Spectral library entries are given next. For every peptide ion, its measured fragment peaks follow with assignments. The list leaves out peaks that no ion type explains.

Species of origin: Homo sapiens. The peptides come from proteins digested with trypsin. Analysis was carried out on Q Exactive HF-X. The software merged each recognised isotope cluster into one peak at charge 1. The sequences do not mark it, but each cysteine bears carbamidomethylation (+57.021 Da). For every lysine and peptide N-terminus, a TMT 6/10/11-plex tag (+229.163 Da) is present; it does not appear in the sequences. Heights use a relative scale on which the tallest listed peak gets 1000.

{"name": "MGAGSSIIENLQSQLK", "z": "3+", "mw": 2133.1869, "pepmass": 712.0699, "msms": {"101.071": [110, "immonium Q"], "102.055": [84, "immonium E"], "183.113": [43, "int. SI-H2O"], "198.088": [53, "int. QS-H2O"], "200.140": [91, "int. NL-CO"], "201.124": [39, "int. SI"], "215.140": [53, "int. IE-CO"], "216.098": [95, "int. QS"], "226.083": [106, "int. EN-H2O"], "228.135": [60, "int. NL"], "230.171": [783, "whole tag"], "242.150": [62, "int. LQ"], "243.135": [129, "int. IE"], "244.093": [102, "int. EN"], "339.168": [78, "int. IEN-H2O"], "357.178": [98, "int. IEN"], "361.211": [80, "b1"], "376.277": [1000, "y1"], "418.233": [40, "b2"], "489.271": [97, "b3"], "489.361": [602, "y2"], "546.292": [111, "b4"], "600.393": [93, "y3-NH3"], "605.330": [36, "a5"], "615.314": [55, "b5-H2O"], "617.420": [210, "y3"], "633.325": [200, "b5"], "692.362": [130, "a6"], "702.346": [457, "b6-H2O"], "704.453": [592, "y4"], "720.357": [866, "b6"], "805.446": [193, "a7"], "814.500": [88, "y5-H2O"], "815.431": [249, "b7-H2O"], "815.486": [107, "y5-NH3"], "832.510": [199, "y5"], "833.442": [846, "b7"], "945.595": [46, "y6"], "946.525": [314, "b8"], "1059.637": [37, "y7"], "1075.568": [198, "b9"], "1189.610": [159, "b10"], "1302.694": [79, "b11"]}}
Reliability: very high